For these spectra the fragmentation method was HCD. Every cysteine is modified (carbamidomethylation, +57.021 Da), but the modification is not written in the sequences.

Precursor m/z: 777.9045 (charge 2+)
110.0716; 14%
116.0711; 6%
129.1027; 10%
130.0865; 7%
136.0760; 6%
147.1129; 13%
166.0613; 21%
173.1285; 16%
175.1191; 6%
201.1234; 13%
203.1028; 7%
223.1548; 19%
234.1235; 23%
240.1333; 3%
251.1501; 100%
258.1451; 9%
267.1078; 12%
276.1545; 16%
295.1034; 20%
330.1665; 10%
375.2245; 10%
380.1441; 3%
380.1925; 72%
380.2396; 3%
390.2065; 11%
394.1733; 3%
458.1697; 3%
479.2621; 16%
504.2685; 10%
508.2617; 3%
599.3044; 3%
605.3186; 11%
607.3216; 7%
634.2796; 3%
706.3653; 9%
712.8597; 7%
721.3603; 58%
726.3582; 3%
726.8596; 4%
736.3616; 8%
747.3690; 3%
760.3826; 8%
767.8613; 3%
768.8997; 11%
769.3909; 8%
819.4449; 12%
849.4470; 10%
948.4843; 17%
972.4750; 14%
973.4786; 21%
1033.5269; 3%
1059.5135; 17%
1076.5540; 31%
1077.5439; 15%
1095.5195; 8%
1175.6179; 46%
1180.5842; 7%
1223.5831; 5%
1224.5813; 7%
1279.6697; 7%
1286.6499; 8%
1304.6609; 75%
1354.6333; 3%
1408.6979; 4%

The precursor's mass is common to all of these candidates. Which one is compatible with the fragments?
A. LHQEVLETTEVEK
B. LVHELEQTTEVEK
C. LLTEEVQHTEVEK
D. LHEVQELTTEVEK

D, i.e. LHEVQELTTEVEK. b and y ions matched: 15 for A, 13 for B, 9 for C and 21 for D.

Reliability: near certain, 99%
Peak identities:
- imm. H, 110.0716
- y_1-H2O, 129.1027
- y_1-NH3, 130.0865
- y_1, 147.1129
- int. TT, 203.1028
- a_2, 223.1548
- b_2, 251.1501
- y_2-H2O, 258.1451
- int. HE, 267.1078
- y_2, 276.1545
- int. TEV, 330.1665
- y_3, 375.2245
- b_3, 380.1925
- b_4, 479.2621
- y_4, 504.2685
- y_5, 605.3186
- b_5, 607.3216
- y_6, 706.3653
- y_12-NH3++, 712.8597
- y_12++, 721.3603
- b_6, 736.3616
- p-H2O++, 768.8997
- p-NH3++, 769.3909
- y_7, 819.4449
- b_7, 849.4470
- y_8, 948.4843
- b_9-H2O, 1033.5269
- y_9-NH3, 1059.5135
- y_9, 1076.5540
- y_10, 1175.6179
- b_10, 1180.5842
- b_11, 1279.6697
- y_11-H2O, 1286.6499
- y_11, 1304.6609
- b_12, 1408.6979